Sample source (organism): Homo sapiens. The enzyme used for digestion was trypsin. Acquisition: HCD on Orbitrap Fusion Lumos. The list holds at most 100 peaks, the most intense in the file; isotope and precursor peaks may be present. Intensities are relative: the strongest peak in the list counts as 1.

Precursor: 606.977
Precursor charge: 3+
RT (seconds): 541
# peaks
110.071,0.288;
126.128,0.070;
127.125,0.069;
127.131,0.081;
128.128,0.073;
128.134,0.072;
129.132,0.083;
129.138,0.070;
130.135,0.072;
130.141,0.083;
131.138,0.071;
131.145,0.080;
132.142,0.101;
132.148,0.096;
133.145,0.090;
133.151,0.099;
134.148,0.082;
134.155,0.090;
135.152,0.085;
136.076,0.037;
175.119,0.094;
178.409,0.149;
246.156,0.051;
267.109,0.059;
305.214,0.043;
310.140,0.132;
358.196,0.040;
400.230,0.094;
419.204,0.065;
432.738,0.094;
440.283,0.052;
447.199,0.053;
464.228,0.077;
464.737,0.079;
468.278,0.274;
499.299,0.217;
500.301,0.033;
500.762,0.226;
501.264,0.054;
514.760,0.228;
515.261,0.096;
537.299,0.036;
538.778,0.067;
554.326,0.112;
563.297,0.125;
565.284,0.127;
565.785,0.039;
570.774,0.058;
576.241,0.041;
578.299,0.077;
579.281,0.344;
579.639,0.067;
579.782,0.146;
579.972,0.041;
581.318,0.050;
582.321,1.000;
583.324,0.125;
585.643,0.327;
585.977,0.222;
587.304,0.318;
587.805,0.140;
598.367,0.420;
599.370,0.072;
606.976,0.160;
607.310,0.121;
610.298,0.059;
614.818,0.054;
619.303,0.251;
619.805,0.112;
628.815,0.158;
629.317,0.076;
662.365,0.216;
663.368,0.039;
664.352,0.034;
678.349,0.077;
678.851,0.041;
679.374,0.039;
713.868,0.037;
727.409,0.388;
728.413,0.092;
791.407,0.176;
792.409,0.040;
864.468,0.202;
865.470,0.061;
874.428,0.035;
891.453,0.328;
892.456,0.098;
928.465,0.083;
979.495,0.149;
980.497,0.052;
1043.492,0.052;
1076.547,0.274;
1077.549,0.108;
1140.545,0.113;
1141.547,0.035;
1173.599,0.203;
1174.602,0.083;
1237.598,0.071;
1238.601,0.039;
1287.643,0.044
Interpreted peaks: 175.119 y1, 246.156 y2, 464.228 y4, 563.297 y5, 662.365 y6, 791.407 y7, 928.465 y8, 464.737 y8++, 1043.492 y9, 1140.545 y10, 570.774 y10++, 1237.598 y11, 619.303 y11++, 468.278 b1, 582.321 b2, 679.374 b3, 891.453 b5, 514.760 b6++, 579.281 b7++, 628.815 b8++, 678.349 b9++, 713.868 b10++, 400.230 y4-CH4SO, 447.199 y4-NH3, 499.299 y5-CH4SO, 598.367 y6-CH4SO, 727.409 y7-CH4SO, 864.468 y8-CH4SO, 432.738 y8-CH4SO++, 979.495 y9-CH4SO, 1076.547 y10-CH4SO, 538.778 y10-CH4SO++, 1173.599 y11-CH4SO, 587.304 y11-CH4SO++, 610.298 y11-H2O++, 1287.643 y12-CH4SO, 874.428 b5-NH3, 440.283 a1, 554.326 a2, 585.643 p-CH4SO+++, 606.976 p+++, 267.109 internal HE, 310.140 internal PPD, 576.241 internal PPDHE, 110.071 H immonium, 136.076 Y immonium, 305.214 whole tag, 126.128 reporter ion, 127.125 reporter ion, 127.131 reporter ion, 128.128 reporter ion, 128.134 reporter ion, 129.132 reporter ion, 129.138 reporter ion, 130.135 reporter ion, 130.141 reporter ion, 131.138 reporter ion, 131.145 reporter ion, 132.142 reporter ion, 132.148 reporter ion, 133.145 reporter ion, 133.151 reporter ion, 134.148 reporter ion, 134.155 reporter ion, 135.152 reporter ion, 500.301 y5-CH4SO M+1, 515.261 b6++ M+1, 579.782 b7++ M+1, 583.324 b2 M+1, 585.977 p-CH4SO+++ M+1, 587.805 y11-CH4SO++ M+1, 599.370 y6-CH4SO M+1, 607.310 p+++ M+1, 619.805 y11++ M+1, 629.317 b8++ M+1, 663.368 y6 M+1, 678.851 b9++ M+1, 728.413 y7-CH4SO M+1, 792.409 y7 M+1, 865.470 y8-CH4SO M+1, 892.456 b5 M+1, 980.497 y9-CH4SO M+1, 1077.549 y10-CH4SO M+1, 1141.547 y10 M+1, 1174.602 y11-CH4SO M+1, 1238.601 y11 M+1
Ranking: {"(+304.21)-YNPPDHEVVAM(+15.99)AR": "almost certain, 99%"}
Modified residues: a TMTpro tag on the N-terminus and oxidation on M11
Theoretical neutral mass: 1817.9055 Da
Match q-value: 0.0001